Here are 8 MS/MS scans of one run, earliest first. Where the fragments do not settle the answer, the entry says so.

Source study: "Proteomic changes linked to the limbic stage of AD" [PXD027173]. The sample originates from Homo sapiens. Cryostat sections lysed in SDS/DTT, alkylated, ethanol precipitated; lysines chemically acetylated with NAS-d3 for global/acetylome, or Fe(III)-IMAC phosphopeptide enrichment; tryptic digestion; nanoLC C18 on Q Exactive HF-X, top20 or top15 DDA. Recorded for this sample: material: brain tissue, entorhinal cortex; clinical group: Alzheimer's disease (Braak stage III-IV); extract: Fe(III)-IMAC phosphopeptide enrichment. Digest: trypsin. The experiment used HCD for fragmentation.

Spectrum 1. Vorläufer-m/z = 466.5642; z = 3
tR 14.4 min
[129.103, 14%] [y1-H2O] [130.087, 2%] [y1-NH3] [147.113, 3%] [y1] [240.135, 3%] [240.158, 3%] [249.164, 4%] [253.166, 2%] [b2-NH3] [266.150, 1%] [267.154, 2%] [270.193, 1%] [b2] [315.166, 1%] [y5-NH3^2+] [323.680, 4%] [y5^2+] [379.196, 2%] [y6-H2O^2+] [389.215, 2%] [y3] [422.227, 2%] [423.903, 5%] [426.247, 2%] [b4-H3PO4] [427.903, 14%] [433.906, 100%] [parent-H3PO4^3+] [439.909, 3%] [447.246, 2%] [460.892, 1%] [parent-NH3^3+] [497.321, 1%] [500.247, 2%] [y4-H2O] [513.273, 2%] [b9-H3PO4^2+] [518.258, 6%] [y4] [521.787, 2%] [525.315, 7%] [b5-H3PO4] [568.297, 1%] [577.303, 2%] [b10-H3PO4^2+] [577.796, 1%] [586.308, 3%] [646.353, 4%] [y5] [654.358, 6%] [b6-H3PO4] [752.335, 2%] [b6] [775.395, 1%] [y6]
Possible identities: {"IRSS[Phospho]VEKENQK": "about even", "IRS[Phospho]SVEKENQK": "about even"}
Protein match: Peptidyl-prolyl cis-trans isomerase G (PPIG, Q13427)

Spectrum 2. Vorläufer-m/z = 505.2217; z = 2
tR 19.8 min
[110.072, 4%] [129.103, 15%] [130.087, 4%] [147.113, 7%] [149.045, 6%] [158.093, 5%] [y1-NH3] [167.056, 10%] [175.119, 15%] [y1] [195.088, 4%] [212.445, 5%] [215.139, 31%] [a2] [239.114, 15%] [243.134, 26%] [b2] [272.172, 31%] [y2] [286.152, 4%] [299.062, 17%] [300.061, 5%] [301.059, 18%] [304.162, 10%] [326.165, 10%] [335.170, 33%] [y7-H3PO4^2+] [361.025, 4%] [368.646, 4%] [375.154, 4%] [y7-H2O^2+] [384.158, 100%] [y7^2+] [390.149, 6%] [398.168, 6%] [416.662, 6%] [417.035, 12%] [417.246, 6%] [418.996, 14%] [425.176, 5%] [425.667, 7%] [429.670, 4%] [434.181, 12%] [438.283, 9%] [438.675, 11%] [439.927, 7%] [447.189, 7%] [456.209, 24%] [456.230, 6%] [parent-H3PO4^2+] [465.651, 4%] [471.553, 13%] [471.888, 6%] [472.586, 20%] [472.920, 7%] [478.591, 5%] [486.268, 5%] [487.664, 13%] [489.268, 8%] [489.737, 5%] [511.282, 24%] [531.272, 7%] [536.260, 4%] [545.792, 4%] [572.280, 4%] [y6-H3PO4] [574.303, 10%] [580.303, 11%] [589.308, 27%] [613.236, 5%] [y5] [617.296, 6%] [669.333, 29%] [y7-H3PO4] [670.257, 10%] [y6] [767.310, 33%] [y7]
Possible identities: {"IEPGSSS[Phospho]PR": "more likely than not", "IEPGS[Phospho]SSPR": "less likely", "IEPGSS[Phospho]SPR": "less likely"}
Protein match: Ras-specific guanine nucleotide-releasing factor RalGPS1 (RALGPS1, Q5JS13)

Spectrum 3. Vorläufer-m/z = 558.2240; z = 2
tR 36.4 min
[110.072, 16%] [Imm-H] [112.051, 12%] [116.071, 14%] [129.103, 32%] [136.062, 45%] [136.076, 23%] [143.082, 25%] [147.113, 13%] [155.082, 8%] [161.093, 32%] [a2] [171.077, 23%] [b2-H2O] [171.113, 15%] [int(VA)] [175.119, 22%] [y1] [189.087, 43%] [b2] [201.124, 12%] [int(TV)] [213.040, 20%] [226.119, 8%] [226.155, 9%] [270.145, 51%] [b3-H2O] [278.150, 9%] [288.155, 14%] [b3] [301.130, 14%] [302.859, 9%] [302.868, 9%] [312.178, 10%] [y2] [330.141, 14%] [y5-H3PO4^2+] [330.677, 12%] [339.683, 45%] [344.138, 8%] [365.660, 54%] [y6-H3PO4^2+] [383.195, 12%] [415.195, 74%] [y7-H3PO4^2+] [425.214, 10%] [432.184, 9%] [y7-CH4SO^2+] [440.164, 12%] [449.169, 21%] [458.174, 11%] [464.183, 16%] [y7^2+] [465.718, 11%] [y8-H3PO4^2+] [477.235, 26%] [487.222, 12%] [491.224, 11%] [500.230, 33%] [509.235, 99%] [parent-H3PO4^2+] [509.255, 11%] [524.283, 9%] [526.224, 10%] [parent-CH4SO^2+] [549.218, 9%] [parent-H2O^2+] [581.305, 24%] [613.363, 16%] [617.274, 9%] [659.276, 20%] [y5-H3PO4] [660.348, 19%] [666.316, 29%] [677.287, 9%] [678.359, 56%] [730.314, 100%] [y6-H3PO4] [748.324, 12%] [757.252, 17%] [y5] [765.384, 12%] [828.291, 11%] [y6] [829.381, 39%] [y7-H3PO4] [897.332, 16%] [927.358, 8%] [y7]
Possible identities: {"STVAS[Phospho]MM[Oxidation]HR": "about even", "STVAS[Phospho]M[Oxidation]MHR": "about even"}

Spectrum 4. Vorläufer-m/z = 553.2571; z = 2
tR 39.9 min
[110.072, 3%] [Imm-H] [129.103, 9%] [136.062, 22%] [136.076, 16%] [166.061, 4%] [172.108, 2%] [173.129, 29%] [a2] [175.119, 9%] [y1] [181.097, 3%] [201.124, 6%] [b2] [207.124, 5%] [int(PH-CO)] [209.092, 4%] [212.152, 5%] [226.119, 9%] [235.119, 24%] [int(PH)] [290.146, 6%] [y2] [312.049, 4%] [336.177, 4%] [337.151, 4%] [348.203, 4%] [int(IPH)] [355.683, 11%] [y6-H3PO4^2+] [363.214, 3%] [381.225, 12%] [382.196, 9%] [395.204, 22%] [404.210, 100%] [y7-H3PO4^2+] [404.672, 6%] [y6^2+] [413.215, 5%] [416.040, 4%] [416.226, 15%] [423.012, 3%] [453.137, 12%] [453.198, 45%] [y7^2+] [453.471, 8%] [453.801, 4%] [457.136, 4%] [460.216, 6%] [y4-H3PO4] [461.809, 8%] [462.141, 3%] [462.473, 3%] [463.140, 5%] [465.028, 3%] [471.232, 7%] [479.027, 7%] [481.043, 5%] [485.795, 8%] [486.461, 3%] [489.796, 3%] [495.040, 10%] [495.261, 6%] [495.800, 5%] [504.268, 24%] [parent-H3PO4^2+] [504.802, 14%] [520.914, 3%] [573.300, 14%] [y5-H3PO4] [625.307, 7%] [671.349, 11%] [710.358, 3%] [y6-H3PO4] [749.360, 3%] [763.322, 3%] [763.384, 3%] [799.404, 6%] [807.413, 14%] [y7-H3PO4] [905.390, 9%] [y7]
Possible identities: {"SIPHITS[Phospho]DR": "more likely than not", "SIPHIT[Phospho]SDR": "less likely"}
Protein match: Dihydropyrimidinase-related protein 1 (CRMP1, Q14194)

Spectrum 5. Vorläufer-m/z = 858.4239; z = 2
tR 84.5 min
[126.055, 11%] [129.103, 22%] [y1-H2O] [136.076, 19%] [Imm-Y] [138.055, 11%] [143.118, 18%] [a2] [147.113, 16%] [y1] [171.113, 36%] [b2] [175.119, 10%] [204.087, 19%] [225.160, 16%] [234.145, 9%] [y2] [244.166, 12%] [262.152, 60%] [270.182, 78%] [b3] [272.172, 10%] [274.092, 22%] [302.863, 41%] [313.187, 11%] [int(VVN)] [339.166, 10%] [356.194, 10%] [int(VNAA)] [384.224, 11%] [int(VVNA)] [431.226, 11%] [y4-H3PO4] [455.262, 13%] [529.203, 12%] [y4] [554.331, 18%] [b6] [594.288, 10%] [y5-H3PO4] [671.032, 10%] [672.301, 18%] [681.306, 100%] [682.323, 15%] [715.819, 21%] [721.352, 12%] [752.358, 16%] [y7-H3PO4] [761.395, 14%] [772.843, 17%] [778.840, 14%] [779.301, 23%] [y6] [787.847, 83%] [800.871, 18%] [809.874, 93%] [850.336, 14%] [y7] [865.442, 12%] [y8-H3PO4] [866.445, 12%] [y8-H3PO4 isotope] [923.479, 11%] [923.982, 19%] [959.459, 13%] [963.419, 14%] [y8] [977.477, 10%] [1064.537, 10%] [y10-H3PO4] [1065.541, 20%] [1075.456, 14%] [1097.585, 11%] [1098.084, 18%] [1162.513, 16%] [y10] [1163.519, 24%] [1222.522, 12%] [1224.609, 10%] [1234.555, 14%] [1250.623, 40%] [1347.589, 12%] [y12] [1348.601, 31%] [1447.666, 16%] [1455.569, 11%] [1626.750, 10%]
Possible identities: {"AVVVNAAQLASYS[Phospho]QSK": "highly likely", "AVVVNAAQLASYSQS[Phospho]K": "less likely"}
Protein match: Mitochondrial 2-oxoglutarate/malate carrier protein (SLC25A11, Q02978)

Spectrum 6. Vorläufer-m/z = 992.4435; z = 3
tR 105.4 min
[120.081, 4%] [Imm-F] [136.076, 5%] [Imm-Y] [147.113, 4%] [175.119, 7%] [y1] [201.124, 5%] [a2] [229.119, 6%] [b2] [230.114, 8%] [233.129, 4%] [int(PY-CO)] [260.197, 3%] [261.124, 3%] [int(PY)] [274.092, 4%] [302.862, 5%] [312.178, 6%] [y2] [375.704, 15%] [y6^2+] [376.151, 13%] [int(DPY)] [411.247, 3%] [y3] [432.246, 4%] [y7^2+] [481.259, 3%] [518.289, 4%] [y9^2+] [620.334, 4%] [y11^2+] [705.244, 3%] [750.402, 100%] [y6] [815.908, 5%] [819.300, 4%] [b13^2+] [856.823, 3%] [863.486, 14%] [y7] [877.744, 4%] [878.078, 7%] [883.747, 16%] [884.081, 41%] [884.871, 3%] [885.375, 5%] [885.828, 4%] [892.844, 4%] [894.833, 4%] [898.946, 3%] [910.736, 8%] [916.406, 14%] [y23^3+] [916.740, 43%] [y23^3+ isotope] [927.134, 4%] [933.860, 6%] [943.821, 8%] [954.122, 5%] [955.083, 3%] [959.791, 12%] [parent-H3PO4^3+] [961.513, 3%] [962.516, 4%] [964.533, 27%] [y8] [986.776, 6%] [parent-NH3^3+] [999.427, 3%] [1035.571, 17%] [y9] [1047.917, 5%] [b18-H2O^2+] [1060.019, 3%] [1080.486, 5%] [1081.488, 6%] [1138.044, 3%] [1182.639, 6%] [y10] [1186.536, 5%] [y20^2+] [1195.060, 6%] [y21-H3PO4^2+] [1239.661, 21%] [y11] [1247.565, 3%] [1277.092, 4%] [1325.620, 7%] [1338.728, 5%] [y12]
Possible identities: {"LDPYDS[Phospho]SEDDKEYVGFATLPNQVHR": "about even", "LDPYDSS[Phospho]EDDKEYVGFATLPNQVHR": "about even"}
Protein match: Septin-4 (SEPTIN4, O43236)

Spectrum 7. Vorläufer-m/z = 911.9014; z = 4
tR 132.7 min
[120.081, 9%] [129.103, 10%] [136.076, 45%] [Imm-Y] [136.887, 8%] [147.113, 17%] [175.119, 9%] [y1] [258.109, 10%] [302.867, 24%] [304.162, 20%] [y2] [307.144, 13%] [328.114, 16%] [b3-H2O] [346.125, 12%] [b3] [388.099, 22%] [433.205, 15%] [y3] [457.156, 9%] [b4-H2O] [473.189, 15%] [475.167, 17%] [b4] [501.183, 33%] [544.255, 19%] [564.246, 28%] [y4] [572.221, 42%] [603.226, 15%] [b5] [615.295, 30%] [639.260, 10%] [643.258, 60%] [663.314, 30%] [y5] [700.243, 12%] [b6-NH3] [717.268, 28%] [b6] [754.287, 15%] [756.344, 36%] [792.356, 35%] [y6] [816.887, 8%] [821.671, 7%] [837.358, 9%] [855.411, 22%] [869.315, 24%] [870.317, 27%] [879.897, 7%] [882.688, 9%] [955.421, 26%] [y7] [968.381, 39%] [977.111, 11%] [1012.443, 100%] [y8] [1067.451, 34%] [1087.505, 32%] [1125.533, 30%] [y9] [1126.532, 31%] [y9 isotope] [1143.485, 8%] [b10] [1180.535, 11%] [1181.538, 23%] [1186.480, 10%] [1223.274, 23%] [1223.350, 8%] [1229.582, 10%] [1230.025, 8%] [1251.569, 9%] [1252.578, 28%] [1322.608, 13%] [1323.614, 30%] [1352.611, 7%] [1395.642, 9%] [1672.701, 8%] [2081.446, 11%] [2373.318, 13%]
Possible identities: {"DTEEQNPETVNWEDRPST[Phospho]PTILGYEVMEER": "about even", "DTEEQNPETVNWEDRPS[Phospho]TPTILGYEVMEER": "less likely", "DTEEQNPETVNWEDRPSTPT[Phospho]ILGYEVMEER": "less likely"}
Protein match: Sorting nexin-16 (SNX16, P57768)

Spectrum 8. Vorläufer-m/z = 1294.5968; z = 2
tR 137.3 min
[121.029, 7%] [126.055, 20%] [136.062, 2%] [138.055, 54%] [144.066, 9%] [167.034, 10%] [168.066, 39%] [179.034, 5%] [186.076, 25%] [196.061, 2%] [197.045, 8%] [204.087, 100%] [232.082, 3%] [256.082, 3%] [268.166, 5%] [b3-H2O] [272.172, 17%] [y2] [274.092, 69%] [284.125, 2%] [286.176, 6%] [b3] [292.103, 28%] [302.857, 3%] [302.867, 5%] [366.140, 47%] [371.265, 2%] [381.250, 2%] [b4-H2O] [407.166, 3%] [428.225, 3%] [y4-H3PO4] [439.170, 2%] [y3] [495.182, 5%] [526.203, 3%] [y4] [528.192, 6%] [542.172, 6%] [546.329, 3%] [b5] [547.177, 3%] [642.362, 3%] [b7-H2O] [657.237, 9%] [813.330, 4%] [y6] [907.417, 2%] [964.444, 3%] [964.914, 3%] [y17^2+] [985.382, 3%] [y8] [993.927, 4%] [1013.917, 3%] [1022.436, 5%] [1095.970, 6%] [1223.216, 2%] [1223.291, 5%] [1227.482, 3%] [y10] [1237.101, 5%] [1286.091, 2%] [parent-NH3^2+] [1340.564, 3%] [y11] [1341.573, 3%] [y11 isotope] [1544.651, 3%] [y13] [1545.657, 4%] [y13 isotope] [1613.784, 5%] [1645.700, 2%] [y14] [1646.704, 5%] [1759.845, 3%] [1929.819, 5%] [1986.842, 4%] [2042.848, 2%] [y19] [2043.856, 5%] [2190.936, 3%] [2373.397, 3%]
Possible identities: {"LATLFGGPADTGFLNQGDTWSS[Phospho]PR": "highly likely"}
Protein match: PH and SEC7 domain-containing protein 1 (PSD, A5PKW4)